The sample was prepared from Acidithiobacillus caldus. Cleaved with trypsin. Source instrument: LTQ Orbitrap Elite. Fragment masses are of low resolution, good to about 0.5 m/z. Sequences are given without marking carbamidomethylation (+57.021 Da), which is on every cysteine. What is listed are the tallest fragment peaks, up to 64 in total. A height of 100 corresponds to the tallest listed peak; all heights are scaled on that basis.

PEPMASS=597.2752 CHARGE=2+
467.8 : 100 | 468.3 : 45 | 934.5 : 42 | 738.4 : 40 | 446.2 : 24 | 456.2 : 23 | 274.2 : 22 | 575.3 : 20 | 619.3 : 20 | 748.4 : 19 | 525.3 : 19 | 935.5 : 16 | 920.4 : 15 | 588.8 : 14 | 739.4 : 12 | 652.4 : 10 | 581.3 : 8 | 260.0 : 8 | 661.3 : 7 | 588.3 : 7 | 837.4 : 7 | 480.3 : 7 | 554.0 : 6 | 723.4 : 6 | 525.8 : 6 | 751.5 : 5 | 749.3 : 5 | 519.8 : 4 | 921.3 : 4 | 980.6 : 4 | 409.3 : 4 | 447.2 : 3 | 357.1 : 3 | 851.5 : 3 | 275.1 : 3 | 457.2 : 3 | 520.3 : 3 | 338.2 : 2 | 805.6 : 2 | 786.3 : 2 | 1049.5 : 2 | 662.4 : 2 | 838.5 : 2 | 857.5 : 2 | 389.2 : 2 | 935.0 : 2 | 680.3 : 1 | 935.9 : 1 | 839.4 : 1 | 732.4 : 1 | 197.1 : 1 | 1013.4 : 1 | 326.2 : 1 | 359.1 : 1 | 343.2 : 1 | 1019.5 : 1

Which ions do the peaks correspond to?
274.2	y2
389.2	y3
446.2	y4
575.3	y5
738.4	y6
837.4	y7
934.5	y8
467.8	y8++
1049.5	y9
525.3	y9++
554.0	y10++
260.0	b3
357.1	b4
456.2	b5
619.3	b6
748.4	b7
920.4	b9
1019.5	b10
588.3	precursor-H2O++
447.2	y4 M+1
457.2	b5 M+1
739.4	y6 M+1
749.3	b7 M+1
838.5	y7 M+1
921.3	b9 M+1

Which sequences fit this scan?
SGDPVYEGDVR 99%

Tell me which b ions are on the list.
b3, b4, b5, b6, b7, b9 and b10.